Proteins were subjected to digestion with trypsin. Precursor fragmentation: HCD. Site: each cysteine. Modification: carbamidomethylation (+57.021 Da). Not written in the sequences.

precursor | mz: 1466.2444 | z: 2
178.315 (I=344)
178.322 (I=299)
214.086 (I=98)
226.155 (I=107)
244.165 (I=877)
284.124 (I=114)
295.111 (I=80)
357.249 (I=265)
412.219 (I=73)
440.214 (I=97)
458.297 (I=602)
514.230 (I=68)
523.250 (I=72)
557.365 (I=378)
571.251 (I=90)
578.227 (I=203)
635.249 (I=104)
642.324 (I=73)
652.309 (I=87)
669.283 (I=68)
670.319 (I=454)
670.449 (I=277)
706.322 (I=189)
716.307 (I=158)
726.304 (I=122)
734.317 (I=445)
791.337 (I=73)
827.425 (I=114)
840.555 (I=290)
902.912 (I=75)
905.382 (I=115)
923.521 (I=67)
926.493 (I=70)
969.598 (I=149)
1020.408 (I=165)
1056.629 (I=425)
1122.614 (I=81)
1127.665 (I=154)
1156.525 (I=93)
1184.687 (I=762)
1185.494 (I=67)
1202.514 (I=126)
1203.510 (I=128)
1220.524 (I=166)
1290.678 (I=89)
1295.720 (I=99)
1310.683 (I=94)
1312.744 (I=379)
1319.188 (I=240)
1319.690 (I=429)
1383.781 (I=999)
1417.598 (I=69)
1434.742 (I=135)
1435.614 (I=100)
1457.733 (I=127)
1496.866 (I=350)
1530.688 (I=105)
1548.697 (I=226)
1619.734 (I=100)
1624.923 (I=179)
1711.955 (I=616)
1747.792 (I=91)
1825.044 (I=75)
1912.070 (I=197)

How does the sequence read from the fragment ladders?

The neutral mass is 2930.474 Da for the 2+ precursor at m/z 1466.2444.

y series, read from the C-terminus, beginning at water plus a proton (19.018):
y2 244.165: +225.147 = perhaps K + P (order unknown)
y3 357.249: +113.084 = L/I
y4 458.297: +101.048 = T
y5 557.365: +99.068 = V
y6 670.449: +113.084 = L/I
y8 840.555: +170.106 = perhaps A + V, or G + L/I (order unknown)
y9 969.598: +129.043 = E
y10 1056.629: +87.031 = S
y11 1127.665: +71.036 = A
y12 1184.687: +57.022 = G
y13 1312.744: +128.057 = Q
y14 1383.781: +71.037 = A
y15 1496.866: +113.085 = L/I
y16 1624.923: +128.057 = Q
y17 1711.955: +87.032 = S
y18 1825.044: +113.089 = L/I
y19 1912.070: +87.026 = S
The gap from the last y ion to the whole peptide (MH+) is 1019.41, which corresponds to residues left unassigned

Start at 1.007 (a proton) and follow the b series from the N-terminus:
b2 295.111: +294.104 = perhaps F + M(+15.99), or M + Y (order unknown)
b? 578.227: +283.116 = perhaps P + W (order unknown)
b? 635.249: +57.022 = G
b? 734.317: +99.068 = V
b? 791.337: +57.020 = G
b? 905.382: +114.045 = N
b? 1020.408: +115.026 = D
b? 1220.524: +200.116 = perhaps L/I + S, or T + V (order unknown)
b? 1435.614: +215.090 = perhaps N + T, or Q + S (order unknown)
b? 1548.697: +113.083 = L/I
b? 1619.734: +71.037 = A
b? 1747.792: +128.058 = Q

Result: [294.104][283.116]GVGNDSLSQLAQGASE[170.106]LVTL[225.147], incomplete where a mass is shown. L is written for L/I.

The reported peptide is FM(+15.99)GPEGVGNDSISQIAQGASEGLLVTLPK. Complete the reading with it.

294.104 Da is FM(+15.99), whose residues add up to 294.104.
283.116 Da is GPE, whose residues add up to 283.117.
170.106 Da is GL, whose residues add up to 170.106.
225.147 Da is PK, whose residues add up to 225.148.
Its calculated mass is 2930.470 Da, and the precursor gives 2930.474.

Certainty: high
Matched peaks: y14 = 1383.781, y2 = 244.165, y12 = 1184.687, y17 = 1711.955, y4 = 458.297, b7-CH4SO = 670.319, b7 = 734.317, y27 2+ isotope = 1319.690, y10 = 1056.629, y13 = 1312.744, y5 = 557.365, y15 = 1496.866, y8 = 840.555, y6 = 670.449, y3 = 357.249, y27 2+ = 1319.188, b15 = 1548.697, b5 = 578.227, y19 = 1912.070, a7 = 706.322, y16 = 1624.923, b12 = 1220.524, b10 = 1020.408, b7-H2O = 716.307, y11 = 1127.665, y9 = 969.598, b12-H2O isotope = 1203.510, p-NH3 2+ = 1457.733, b12-H2O = 1202.514, b9 = 905.382, internal-GPE = 284.124, y2-H2O = 226.155, b15-H2O = 1530.688, b6 = 635.249, b16 = 1619.734, b14 = 1435.614, y13-NH3 = 1295.720, internal-PEGVG = 440.214, y27-NH3 2+ = 1310.683, b12-CH4SO = 1156.525, b17 = 1747.792, b6-CH4SO = 571.251, y26 2+ = 1290.678, b2 = 295.111, y18 = 1825.044, b8 = 791.337, b14-H2O = 1417.598, b5-CH4SO = 514.230